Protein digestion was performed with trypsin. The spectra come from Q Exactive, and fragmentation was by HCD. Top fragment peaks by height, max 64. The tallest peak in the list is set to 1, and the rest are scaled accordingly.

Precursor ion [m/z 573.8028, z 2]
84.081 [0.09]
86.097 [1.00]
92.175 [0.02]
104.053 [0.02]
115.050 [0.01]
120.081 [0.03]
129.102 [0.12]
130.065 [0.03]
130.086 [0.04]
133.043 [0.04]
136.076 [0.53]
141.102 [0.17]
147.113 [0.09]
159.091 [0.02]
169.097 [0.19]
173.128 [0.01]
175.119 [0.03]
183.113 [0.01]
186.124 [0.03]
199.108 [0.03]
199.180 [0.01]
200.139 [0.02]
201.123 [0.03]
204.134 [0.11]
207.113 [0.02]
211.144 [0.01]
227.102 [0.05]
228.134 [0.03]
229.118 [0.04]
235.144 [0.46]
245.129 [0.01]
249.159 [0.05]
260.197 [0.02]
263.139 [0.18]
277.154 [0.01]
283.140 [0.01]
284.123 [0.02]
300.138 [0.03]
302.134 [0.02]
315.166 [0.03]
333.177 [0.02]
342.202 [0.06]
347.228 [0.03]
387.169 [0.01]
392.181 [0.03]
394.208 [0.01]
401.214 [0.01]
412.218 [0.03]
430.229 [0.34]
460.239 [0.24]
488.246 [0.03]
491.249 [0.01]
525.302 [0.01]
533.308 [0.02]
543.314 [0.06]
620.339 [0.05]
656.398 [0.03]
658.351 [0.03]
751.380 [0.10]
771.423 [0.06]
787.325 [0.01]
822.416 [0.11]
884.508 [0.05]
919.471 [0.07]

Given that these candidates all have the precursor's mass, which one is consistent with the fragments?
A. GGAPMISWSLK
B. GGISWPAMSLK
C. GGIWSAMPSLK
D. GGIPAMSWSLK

D, that is, GGIPAMSWSLK.

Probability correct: 99%
Fragment annotation: 84.081 [K-NH3 immonium] | 86.097 [L/I immonium] | 104.053 [M immonium] | 115.050 [b2] | 129.102 [y1-H2O] | 130.086 [y1-NH3] | 147.113 [y1] | 159.091 [W immonium] | 200.139 [a3] | 228.134 [b3] | 260.197 [y2] | 300.138 [int(PAM)] | 347.228 [y3] | 387.169 [int(PAMS)] | 460.239 [y8++] | 533.308 [y4] | 620.339 [y5] | 751.380 [y6] | 822.416 [y7] | 919.471 [y8]
Probably mixed in: VYLDILPEGK, charge 2, m/z 573.82; its peaks: 204.134 [y2] | 263.139 [b2] | 333.177 [y3] | 430.229 [y4] | 491.249 [b4] | 543.314 [y5] | 656.398 [y6] | 771.423 [y7] | 884.508 [y8]